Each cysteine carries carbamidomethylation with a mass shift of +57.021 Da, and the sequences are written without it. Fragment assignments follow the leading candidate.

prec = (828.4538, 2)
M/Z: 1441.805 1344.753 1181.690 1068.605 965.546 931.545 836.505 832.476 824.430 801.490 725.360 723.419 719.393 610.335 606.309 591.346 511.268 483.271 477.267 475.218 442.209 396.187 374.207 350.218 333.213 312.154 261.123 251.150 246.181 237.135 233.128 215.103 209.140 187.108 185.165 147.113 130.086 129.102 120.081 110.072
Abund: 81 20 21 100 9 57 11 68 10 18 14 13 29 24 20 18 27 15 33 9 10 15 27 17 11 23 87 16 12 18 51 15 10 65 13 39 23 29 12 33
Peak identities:
  147.113 y1
  246.181 y2
  333.213 y3
  477.267 y5
  606.309 y6
  719.393 y7
  832.476 y8
  931.545 y9
  1068.605 y10
  1181.690 y11
  591.346 y11++
  1344.753 y12
  1441.805 y13
  215.103 b2
  312.154 b3
  475.218 b4
  725.360 b6
  824.430 b7
  129.102 y1-H2O
  130.086 y1-NH3
  187.108 a2
  209.140 int. HV-CO
  233.128 int. PY-CO
  237.135 int. HV
  251.150 int. LH
  261.123 int. PY
  350.218 int. LHV
  374.207 int. PYL
  511.268 int. PYLH
  610.335 int. PYLHV
  723.419 int. PYLHVL
  110.072 imm H
Proposed sequence: DVPYLHVLLEGSSVK
Reliability: almost certain
PTMs: none | Calculated mass: 1654.8930 Da | Explained intensity: 91%

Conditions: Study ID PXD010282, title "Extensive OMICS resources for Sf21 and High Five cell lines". Species in the dataset: Spodoptera frugiperda and Trichoplusia ni. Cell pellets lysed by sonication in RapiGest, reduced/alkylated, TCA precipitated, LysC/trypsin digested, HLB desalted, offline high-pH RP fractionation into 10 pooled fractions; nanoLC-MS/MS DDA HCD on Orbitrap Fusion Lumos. Sample conditions: strain: Sf21; material: cells; extract: tryptic peptides, high pH reversed-phase prefractionated; method: MaxQuant Andromeda peak list, HCD FTMS. For digestion, trypsin was used. Fragment m/z values are singly charged equivalents where a charge could be assigned, and as recorded otherwise.